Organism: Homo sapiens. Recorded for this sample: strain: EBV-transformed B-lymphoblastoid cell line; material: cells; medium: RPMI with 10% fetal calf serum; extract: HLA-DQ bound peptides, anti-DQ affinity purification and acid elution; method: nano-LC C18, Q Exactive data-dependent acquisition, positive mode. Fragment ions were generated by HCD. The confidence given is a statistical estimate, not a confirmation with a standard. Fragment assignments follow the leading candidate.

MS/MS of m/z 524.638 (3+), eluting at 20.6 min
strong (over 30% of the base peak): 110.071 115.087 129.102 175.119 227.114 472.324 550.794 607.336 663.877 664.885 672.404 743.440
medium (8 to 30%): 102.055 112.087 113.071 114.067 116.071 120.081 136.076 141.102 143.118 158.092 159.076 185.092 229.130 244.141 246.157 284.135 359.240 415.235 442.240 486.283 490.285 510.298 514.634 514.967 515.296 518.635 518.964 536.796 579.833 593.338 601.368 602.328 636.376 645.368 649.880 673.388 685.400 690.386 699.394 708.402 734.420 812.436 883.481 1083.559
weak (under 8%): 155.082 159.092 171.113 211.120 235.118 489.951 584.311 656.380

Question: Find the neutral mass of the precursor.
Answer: Using (m/z − 1.00728) × 3, the mass is 1570.892 Da.

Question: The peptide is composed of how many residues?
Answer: It contains 15 residues.

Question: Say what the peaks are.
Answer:
* 664.885 = y13^2+
* 175.119 = y1
* 550.794 = b11^2+
* 607.336 = b12^2+
* 743.440 = y7
* 472.324 = y4
* 227.114 = b2-17
* 663.877 = b13^2+
* 672.404 = y6
* 579.833 = y11^2+
* 601.368 = y5
* 158.092 = y1-17
* 415.235 = b8^2+
* 699.394 = b14^2+
* 112.087 = Imm-R-17
* 229.130 = y2-17
* 359.240 = y3
* 515.296 = b5
* 602.328 = b6
* 636.376 = y12^2+
* 812.436 = b8-17
* 518.964 = prec-17^3+
* 246.157 = y2
* 690.386 = b14-18^2+
* 518.635 = prec-18^3+
* 244.141 = b2
* 102.055 = Imm-E
* 442.240 = b9-17^2+
* 284.135 = b3-17
* 883.481 = b9-17
* 143.118 = GL-28 internal
* 734.420 = y14-17^2+
* 1083.559 = b11-17
* 159.076 = SA internal
* 171.113 = GL internal
* 584.311 = b6-18

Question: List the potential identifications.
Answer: {"SRGLTSARAAEILAR": 0.99}

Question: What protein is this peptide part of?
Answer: Sodium/potassium-transporting ATPase subunit alpha-1 (ATP1A1, P05023), residues 60 to 74.